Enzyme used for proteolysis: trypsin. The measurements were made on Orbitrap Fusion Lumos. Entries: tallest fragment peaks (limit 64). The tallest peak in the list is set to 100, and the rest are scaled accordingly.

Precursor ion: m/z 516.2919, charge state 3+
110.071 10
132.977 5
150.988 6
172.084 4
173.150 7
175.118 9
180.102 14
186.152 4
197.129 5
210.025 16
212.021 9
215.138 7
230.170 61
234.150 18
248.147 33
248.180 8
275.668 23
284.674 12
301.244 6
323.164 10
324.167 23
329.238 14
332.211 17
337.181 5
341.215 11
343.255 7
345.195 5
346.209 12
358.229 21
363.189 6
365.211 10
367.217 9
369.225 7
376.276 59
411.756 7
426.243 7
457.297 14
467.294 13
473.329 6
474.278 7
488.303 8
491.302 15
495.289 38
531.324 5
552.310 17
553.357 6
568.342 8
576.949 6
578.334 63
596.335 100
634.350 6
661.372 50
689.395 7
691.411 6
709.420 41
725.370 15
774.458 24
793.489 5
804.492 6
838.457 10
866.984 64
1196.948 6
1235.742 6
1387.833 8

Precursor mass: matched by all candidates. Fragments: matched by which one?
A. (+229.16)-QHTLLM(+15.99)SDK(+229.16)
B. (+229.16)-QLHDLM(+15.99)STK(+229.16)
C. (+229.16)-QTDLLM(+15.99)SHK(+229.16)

The answer is A, (+229.16)-QHTLLM(+15.99)SDK(+229.16). Matched fragment ions of the b and y series: 12 for A, 2 for B and 2 for C.

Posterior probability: 99%
Peak annotations:
- b3, 596.335
- y3, 578.334
- tag ion, 230.170
- y1, 376.276
- y4-CH4SO, 661.372
- b4, 709.420
- b2, 495.289
- b2++, 248.147
- y5-CH4SO, 774.458
- b1, 358.229
- y2, 491.302
- y4, 725.370
- a2, 467.294
- b4-H2O++, 346.209
- immonium H, 110.071
- y5, 838.457
- a3, 568.342
- int TL, 215.138
- y2-NH3, 474.278
- b5++, 411.756
- b4-H2O, 691.411
- y4++, 363.189
- b5-H2O, 804.492
- int TL-H2O, 197.129